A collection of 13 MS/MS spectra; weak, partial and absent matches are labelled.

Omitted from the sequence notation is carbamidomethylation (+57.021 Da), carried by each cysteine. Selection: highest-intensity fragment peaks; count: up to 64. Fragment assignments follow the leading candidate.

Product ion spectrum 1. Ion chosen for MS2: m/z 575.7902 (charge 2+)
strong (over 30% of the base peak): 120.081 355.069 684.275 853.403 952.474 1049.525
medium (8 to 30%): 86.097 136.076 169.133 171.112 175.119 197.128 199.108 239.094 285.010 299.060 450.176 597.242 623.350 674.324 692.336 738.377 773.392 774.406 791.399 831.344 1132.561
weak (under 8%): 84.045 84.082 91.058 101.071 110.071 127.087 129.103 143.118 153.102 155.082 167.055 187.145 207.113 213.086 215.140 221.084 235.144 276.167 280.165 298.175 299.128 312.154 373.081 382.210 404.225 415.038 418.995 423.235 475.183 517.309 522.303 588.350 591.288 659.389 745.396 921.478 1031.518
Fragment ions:
y1	175.12
y2	276.17
y3	423.24
y4	522.30
y5	623.35
y6	738.38
y7	853.40
y8	952.47
y9	1049.53
b2	199.11
b3	298.18
y9-18	1031.52
b3-18	280.17
a2	171.11
internal-PV-28	169.13
internal-PV	197.13
internal-PVD	312.15
Imm-F	120.08
Candidate sequences:
  TPVDDTVFTR | 99%
PTMs: none | Chemical formula: C50H79N13O18 | Monoisotopic mass: 1149.5666 Da | Mass error: -0.7 ppm | Intensity explained: 53% | Observed mass: 1149.566 Da | Residues whose order the peaks leave open: none

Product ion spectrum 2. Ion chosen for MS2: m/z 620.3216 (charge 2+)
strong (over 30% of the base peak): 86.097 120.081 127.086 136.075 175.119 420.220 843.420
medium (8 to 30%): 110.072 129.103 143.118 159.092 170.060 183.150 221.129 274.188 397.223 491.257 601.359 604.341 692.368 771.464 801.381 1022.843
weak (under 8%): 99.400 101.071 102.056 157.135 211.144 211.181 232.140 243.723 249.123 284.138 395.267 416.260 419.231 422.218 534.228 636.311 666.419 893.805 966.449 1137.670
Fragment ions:
y1	175.12
y2	274.19
y7	843.42
y7(2+)	422.22
b2	284.14
b3	397.22
b8	966.45
Imm-L/I	86.10
Imm-E	102.06
Imm-W	159.09
Candidate sequences:
  WPIPEDLDVR | 90%
PTMs: none | Chemical formula: C57H86N14O17 | Monoisotopic mass: 1238.6295 Da | Mass error: -0.7 ppm | Intensity explained: 38% | Protein match: Formamidopyrimidine-DNA glycosylase (mutM, Q9L7T2) | Observed mass: 1238.629 Da | Residues whose order the peaks leave open: W1-P2, P4-D8

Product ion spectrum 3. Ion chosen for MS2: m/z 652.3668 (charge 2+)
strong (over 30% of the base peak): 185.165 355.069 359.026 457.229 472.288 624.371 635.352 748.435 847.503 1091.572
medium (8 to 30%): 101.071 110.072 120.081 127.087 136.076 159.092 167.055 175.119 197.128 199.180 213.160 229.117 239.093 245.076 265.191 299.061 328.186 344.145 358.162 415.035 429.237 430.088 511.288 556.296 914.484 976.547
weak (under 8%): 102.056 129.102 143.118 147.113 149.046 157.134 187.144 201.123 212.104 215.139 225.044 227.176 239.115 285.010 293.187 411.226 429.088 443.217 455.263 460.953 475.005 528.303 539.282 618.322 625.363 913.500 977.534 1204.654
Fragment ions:
y1	175.12
y4	472.29
y5	635.35
y6	748.44
y7	847.50
y8	976.55
y9	1091.57
y10	1204.65
b2	213.16
b3	328.19
b4	457.23
b5	556.30
y4-17	455.26
y5-17	618.32
a2	185.17
a4	429.24
a5	528.30
internal-TV	201.12
internal-LD	229.12
internal-DE	245.08
internal-DEV	344.15
internal-LDE	358.16
Imm-E	102.06
Imm-Y	136.08
Candidate sequences:
  VLDEVIYPTVR | 99%
PTMs: none | Chemical formula: C60H98N14O18 | Monoisotopic mass: 1302.7184 Da | Mass error: +0.5 ppm | Intensity explained: 56% | Protein match: Phosphoribosylamine--glycine ligase (purD, Q9HUV8) | Observed mass: 1302.719 Da | Residues whose order the peaks leave open: P8-V10

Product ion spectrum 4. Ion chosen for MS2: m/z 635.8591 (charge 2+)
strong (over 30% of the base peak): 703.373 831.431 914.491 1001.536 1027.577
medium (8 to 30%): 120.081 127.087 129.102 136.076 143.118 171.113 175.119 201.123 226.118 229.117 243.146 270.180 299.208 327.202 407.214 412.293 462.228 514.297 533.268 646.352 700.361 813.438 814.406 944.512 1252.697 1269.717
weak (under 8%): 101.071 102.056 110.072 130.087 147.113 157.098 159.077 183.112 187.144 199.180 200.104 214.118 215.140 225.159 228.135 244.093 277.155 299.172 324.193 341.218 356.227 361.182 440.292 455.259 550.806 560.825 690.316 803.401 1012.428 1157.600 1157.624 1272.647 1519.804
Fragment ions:
y1	175.12
y3	361.18
y4	462.23
y5	533.27
y6	646.35
y7	703.37
y8	831.43
y9	944.51
y10	1001.54
y11(2+)	550.81
y12	1157.62
b2	171.11
b3	270.18
b4	327.20
y8-17	814.41
y8-18(2+)	407.21
a2	143.12
a4	299.21
internal-GV-28	129.10
internal-GV	157.10
internal-TG	159.08
internal-GVG	214.12
internal-GIQ	299.17
Imm-Q	101.07
Imm-E	102.06
Candidate sequences:
  LGVGIQGLATGER | 99%
PTMs: none | Chemical formula: C54H95N17O18 | Monoisotopic mass: 1269.7041 Da | Mass error: -0.4 ppm | Intensity explained: 58% | Observed mass: 1269.704 Da | Residues whose order the peaks leave open: G11-E12

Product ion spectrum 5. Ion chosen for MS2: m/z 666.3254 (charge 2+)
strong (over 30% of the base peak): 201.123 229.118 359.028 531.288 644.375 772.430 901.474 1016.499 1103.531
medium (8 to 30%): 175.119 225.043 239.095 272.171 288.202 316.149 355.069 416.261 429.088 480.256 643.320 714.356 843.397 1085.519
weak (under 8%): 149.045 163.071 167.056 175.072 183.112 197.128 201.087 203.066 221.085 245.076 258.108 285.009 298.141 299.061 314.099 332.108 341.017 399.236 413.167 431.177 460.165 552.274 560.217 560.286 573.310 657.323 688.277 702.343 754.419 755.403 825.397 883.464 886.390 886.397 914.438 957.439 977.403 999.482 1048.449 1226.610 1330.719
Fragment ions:
y1	175.12
y2	288.20
y3	416.26
y4	531.29
y5	644.38
y6	772.43
y7	901.47
y8	1016.50
y9	1103.53
y9(2+)	552.27
b2	229.12
b3	316.15
b4	431.18
b5	560.22
b6	688.28
y3-17	399.24
y6-18	754.42
y6-17	755.40
y7-18	883.46
y8-17	999.48
y9-18	1085.52
b3-18	298.14
b4-18	413.17
a2	201.12
precursor-18(2+)	657.32
internal-SD-28	175.07
internal-SD	203.07
internal-DE	245.08
internal-EQ	258.11
internal-SDE-18	314.10
internal-SDE	332.11
internal-SDEQ	460.17
Candidate sequences:
  DLSDEQIDQLR | 99%
PTMs: none | Chemical formula: C54H90N16O23 | Monoisotopic mass: 1330.6365 Da | Mass error: -0.2 ppm | Intensity explained: 65% | Protein match: Small ribosomal subunit protein uS13 (rpsM, Q9HWF7) | Observed mass: 1330.636 Da | Residues whose order the peaks leave open: D1-L2

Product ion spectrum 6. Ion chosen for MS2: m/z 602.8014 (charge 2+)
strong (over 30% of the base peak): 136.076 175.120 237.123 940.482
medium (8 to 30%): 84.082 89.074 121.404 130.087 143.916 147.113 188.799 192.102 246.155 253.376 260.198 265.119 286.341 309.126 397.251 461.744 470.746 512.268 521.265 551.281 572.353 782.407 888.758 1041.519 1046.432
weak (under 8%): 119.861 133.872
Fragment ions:
y1	147.11
y2	260.20
y3	397.25
y6	782.41
y8	940.48
y8(2+)	470.75
y9	1041.52
y9(2+)	521.27
b2	265.12
y1-17	130.09
y8-18(2+)	461.74
y9-18(2+)	512.27
a2	237.12
Imm-K-17	84.08
Imm-Y	136.08
Candidate sequences:
  YTGTEQQHLK | 99%
PTMs: none | Chemical formula: C52H81N15O18 | Monoisotopic mass: 1203.5884 Da | Mass error: -0.1 ppm | Intensity explained: 69% | Protein match: Ornithine carbamoyltransferase, catabolic (arcB, P08308) | Observed mass: 1203.588 Da | Residues whose order the peaks leave open: G3-T4, E5-Q7

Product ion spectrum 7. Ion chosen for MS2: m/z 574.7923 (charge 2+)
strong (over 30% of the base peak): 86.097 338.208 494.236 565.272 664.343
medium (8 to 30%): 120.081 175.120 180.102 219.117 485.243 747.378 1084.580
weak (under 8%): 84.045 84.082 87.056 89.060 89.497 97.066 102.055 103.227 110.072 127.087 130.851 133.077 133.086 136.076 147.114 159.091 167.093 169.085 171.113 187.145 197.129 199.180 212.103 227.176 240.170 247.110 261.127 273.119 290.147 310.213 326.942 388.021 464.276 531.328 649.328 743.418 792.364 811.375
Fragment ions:
y1	175.12
y2	290.15
y4	494.24
y5	565.27
y6	664.34
y7	811.38
b3	338.21
b4	485.24
y2-17	273.12
y7-64	747.38
a1	84.05
a2	197.13
a3	310.21
internal-VA	171.11
internal-LL-28	199.18
internal-M(ox)V-28	219.12
internal-LL	227.18
internal-M(ox)V	247.11
internal-LM(ox)	261.13
Imm-L/I	86.10
Imm-F	120.08
Candidate sequences:
  (pyro)-QLLM(ox)VAGFDR | 99%
PTMs: cyclisation to pyroglutamate on the N-terminus and oxidation on M4 | Chemical formula: C51H81N13O15S | Monoisotopic mass: 1147.5696 Da | Mass error: +0.4 ppm | Intensity explained: 76% | Protein match: Aspartate--tRNA(Asp/Asn) ligase (aspS, Q51422) | Observed mass: 1147.570 Da | Residues whose order the peaks leave open: Q1-L3, G7-F8

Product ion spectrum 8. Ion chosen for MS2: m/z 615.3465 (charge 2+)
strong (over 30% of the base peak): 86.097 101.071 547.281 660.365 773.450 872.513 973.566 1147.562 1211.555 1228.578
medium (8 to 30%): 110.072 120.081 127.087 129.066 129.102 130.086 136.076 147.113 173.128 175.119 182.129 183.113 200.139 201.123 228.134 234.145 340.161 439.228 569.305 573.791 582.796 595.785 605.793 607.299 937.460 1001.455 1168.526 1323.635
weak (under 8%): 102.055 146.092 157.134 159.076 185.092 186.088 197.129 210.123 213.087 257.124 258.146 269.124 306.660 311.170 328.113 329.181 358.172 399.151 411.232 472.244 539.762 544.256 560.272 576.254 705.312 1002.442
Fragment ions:
y1	175.12
y5	547.28
y6	660.37
y7	773.45
y8	872.51
y9	973.57
b2	129.07
b3	257.12
b4	358.17
b4-18	340.16
b5-18	439.23
a2	101.07
internal-QTV-18	311.17
internal-QTV	329.18
Imm-L/I	86.10
Imm-E	102.06
Candidate sequences:
  AGQTVLITEAAR | 99%
PTMs: none | Chemical formula: C52H92N16O18 | Monoisotopic mass: 1228.6776 Da | Mass error: +0.7 ppm | Intensity explained: 38% | Observed mass: 1228.678 Da | Residues whose order the peaks leave open: A1-G2, T8-A11

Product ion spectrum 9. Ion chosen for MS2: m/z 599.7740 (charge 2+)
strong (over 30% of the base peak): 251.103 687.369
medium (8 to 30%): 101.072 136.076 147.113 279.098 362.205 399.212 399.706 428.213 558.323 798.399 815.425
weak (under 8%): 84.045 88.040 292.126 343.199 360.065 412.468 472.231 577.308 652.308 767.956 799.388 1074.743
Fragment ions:
y1	147.11
b2	251.10
Imm-E-18	84.05
Imm-Q	101.07
Imm-Y	136.08
Candidate sequences:
  SYPLSEQCSK | 60%
  other | 40%
Observed mass: 1197.533 Da

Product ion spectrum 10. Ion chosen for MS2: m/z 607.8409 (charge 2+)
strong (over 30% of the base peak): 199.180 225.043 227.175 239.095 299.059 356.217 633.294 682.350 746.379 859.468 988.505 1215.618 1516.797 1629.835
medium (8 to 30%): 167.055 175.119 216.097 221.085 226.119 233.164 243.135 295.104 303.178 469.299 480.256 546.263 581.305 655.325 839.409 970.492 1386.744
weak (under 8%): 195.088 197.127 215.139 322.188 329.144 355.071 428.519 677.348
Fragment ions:
y1	175.12
y2	303.18
y4	546.26
y5	633.29
y6	746.38
y7	859.47
y8	988.51
b2	227.18
b3	356.22
b4	469.30
y8-18	970.49
a2	199.18
internal-LE-28	215.14
internal-SQ	216.10
internal-LE	243.14
Candidate sequences:
  LLEILSQDQR | 99%
PTMs: none | Chemical formula: C52H91N15O18 | Monoisotopic mass: 1213.6667 Da | Mass error: +0.5 ppm | Intensity explained: 47% | Protein match: Phosphomannomutase/phosphoglucomutase (algC, P26276) | Observed mass: 1213.667 Da | Residues whose order the peaks leave open: Q7-D8

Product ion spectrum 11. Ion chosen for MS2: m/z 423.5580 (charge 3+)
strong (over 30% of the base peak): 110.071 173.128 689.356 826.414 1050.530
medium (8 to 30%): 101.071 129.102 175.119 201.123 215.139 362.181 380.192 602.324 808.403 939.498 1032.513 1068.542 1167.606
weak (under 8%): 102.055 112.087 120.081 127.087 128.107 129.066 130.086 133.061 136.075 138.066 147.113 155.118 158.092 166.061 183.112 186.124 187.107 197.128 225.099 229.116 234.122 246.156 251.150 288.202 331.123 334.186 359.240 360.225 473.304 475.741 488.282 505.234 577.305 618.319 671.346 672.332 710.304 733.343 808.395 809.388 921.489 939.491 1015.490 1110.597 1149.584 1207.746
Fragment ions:
y1	175.12
y2	246.16
y3	359.24
y4	488.28
y5	602.32
y6	689.36
y7	826.41
y8	939.50
y9	1068.54
y10	1167.61
b2	201.12
y1-17	158.09
y6-18	671.35
y6-17	672.33
y7-18	808.40
y7-17	809.39
y8-18	921.49
y9-18	1050.53
b2-18	183.11
a2	173.13
internal-HS	225.10
internal-VE	229.12
internal-IH	251.15
internal-SNE	331.12
internal-EIH-18	362.18
internal-EIH	380.19
Imm-E	102.06
Imm-H	110.07
Imm-R-17	112.09
Candidate sequences:
  TVEIHSNEIAR | 99%
PTMs: none | Chemical formula: C53H89N17O19 | Monoisotopic mass: 1267.6521 Da | Mass error: +0.1 ppm | Intensity explained: 81% | Protein match: Alkyl hydroperoxide reductase C (ahpC, Q02UU0) | Observed mass: 1267.652 Da | Residues whose order the peaks leave open: none

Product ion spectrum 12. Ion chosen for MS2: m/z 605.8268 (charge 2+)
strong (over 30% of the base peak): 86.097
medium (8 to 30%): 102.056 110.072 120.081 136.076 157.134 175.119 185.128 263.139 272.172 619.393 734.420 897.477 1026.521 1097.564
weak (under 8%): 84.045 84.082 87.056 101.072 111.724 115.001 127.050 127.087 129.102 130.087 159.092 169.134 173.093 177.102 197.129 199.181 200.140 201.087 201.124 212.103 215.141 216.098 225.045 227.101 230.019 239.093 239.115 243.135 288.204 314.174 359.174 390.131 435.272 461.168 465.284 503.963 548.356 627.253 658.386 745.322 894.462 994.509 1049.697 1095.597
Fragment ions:
y1	175.12
y2	288.20
y3	435.27
y4	548.36
y5	619.39
y6	734.42
y7	897.48
y8	1026.52
y9	1097.56
b2	185.13
b3	314.17
a2	157.13
internal-AE-28	173.09
internal-AE	201.09
Imm-E-18	84.05
Imm-L/I	86.10
Imm-E	102.06
Imm-F	120.08
Imm-Y	136.08
Candidate sequences:
  IAEYDALFIR | 99%
PTMs: none | Chemical formula: C57H87N13O16 | Monoisotopic mass: 1209.6394 Da | Mass error: -0.3 ppm | Intensity explained: 64% | Observed mass: 1209.639 Da | Residues whose order the peaks leave open: none

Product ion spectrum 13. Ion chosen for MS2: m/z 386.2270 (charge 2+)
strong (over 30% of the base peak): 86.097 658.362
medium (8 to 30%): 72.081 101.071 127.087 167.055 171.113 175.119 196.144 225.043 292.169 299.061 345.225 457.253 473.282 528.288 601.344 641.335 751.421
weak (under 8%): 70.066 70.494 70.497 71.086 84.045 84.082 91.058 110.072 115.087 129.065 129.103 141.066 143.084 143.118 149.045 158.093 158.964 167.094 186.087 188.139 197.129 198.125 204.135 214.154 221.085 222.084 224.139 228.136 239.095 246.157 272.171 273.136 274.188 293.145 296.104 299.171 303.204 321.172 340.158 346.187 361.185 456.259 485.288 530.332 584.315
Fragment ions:
y1	175.12
y2	274.19
y3	345.23
y4	473.28
y5	601.34
y6	658.36
b2	171.11
b3	299.17
y1-17	158.09
y4-17	456.26
y5-17	584.32
y6-17	641.34
y6-17(2+)	321.17
a2	143.12
internal-GQ	186.09
Imm-V	72.08
Imm-Q-17	84.05
Imm-L/I	86.10
Imm-Q	101.07
Candidate sequences:
  LGQQAVR | 99%
PTMs: none | Chemical formula: C32H58N12O10 | Monoisotopic mass: 770.4399 Da | Mass error: -0.6 ppm | Intensity explained: 55% | Protein match: 5-methylphenazine-1-carboxylate 1-monooxygenase (phzS, Q9HWG9) | Observed mass: 770.439 Da | Residues whose order the peaks leave open: none

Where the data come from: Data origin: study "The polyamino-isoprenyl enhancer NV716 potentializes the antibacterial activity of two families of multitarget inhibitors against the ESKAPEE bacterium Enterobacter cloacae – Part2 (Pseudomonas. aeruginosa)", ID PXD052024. The sample analysed here came from Pseudomonas aeruginosa BWHPSA046. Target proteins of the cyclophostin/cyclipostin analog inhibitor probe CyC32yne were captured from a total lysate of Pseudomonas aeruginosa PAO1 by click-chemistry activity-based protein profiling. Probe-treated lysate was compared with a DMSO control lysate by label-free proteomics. Peptides were generated by digestion with trypsin. Spectrometer: Q Exactive Plus. Peaks come from MaxQuant's processed lists, in which most multiply charged fragments are given as 1+.